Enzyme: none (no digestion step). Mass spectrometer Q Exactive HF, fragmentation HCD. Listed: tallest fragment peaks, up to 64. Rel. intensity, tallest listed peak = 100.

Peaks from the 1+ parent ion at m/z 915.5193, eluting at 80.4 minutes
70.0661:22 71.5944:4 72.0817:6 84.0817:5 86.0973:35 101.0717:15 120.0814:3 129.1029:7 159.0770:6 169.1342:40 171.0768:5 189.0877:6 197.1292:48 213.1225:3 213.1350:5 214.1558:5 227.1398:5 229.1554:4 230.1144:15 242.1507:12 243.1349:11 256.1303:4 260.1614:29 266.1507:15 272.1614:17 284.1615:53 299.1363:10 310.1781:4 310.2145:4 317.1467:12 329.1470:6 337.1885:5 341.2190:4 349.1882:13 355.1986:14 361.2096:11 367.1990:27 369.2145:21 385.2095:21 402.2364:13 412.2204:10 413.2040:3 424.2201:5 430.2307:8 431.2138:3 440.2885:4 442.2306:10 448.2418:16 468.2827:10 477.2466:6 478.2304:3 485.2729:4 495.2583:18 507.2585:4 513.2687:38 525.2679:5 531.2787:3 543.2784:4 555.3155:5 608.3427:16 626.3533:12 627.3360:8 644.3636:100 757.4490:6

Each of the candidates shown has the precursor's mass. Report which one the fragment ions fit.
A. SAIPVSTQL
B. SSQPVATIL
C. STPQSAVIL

A
Match counts for b and y ions: 10 for A, 0 for B and 1 for C.

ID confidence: firm
Assignments:
Imm-P	70.0661
Imm-V	72.0817
Imm-L/I	86.0973
Imm-Q	101.0717
b2	159.0770
y2-H2O	242.1507
y2	260.1614
internal PVS-H2O	266.1507
b3	272.1614
internal PVS	284.1615
internal STQ-H2O	299.1363
internal IPV	310.2145
internal STQ	317.1467
a4	341.2190
y3	361.2096
b4	369.2145
internal PVST	385.2095
y4-H2O	430.2307
y4-NH3	431.2138
a5	440.2885
y4	448.2418
b5	468.2827
internal PVSTQ	513.2687
b6	555.3155
y6-H2O	626.3533
y6-NH3	627.3360
y6	644.3636
y7	757.4490